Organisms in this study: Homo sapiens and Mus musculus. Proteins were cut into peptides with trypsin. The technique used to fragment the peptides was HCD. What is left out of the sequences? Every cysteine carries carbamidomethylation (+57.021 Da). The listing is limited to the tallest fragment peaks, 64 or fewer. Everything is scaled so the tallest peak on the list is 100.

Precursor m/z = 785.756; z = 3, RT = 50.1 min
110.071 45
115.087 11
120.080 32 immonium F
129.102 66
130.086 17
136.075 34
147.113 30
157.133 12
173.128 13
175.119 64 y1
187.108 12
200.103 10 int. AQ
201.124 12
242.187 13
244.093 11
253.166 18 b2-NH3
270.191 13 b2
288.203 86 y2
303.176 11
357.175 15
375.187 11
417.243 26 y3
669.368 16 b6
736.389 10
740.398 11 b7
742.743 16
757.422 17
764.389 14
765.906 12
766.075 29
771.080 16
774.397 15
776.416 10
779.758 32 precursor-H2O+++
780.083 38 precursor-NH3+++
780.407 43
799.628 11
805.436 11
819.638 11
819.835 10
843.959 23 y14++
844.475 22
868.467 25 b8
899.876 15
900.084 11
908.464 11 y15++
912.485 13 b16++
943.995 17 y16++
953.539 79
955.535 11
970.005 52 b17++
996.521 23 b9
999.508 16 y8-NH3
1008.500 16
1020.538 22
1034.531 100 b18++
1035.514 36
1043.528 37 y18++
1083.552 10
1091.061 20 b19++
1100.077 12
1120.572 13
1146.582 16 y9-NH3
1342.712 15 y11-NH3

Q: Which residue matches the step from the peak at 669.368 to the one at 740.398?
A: The residue matching the gap of 71.030 is alanine (A), residue mass 71.037.

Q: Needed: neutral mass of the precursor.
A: Evaluating 3 × (m/z − 1.00728) gives 2354.246 Da.

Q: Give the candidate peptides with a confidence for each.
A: LRAQAEAQQPVFNTLRDELR [99%]

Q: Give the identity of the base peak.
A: The ion b18++ accounts for m/z 1034.531: the first 18 residues (LRAQAEAQQPVFNTLRDE), charge 2+.

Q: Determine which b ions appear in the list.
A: b2, b6, b7, b8, b9, b16, b17, b18 and b19.

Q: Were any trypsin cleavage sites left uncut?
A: It contains 2, located after R2 and R16.

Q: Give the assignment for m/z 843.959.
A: The identity of the m/z 843.959 peak is y14++: the last 14 residues (AQQPVFNTLRDELR), charge 2+.